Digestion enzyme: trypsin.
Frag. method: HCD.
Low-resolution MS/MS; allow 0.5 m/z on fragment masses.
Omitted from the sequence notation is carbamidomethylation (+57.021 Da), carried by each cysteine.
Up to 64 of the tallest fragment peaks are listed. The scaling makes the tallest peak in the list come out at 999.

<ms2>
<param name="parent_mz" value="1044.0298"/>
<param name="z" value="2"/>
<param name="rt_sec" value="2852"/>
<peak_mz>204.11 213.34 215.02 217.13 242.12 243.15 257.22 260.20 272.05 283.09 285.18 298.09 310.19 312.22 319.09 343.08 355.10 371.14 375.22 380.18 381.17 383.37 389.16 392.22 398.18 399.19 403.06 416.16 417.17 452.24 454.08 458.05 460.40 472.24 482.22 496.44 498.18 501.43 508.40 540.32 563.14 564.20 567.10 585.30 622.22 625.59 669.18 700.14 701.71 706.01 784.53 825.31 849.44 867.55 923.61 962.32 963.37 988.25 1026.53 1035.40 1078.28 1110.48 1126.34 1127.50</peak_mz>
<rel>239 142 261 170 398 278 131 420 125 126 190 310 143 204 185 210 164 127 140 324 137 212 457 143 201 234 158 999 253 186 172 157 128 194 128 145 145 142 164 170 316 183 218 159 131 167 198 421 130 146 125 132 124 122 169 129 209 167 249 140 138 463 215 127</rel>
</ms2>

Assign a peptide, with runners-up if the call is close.
LKTDYIDLYYVHFPDGK
Probability: 0.99

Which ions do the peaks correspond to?
204.11 (y(2)) | 242.12 (b(2)) | 319.09 (y(3)) | 343.08 (b(3)) | 398.18 (y(4)-H2O) | 399.19 (y(4)-NH3) | 416.16 (y(4)) | 417.17 (y(4) iso1) | 458.05 (b(4)) | 563.14 (y(5)) | 700.14 (y(6)) | 849.44 (b(7)) | 923.61 (y(15) 2+) | 962.32 (y(8) or b(8))

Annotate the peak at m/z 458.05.
The ion b(4) accounts for m/z 458.05: the first 4 residues (LKTD), charge 1+.

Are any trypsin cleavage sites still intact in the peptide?
It contains 1, located after K2.

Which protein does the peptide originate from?
Uncharacterized oxidoreductase YccK (yccK, P46905), residues 116 to 132.

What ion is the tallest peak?
Assignment for m/z 416.16: y(4), i.e. the last 4 residues (PDGK), charge 1+.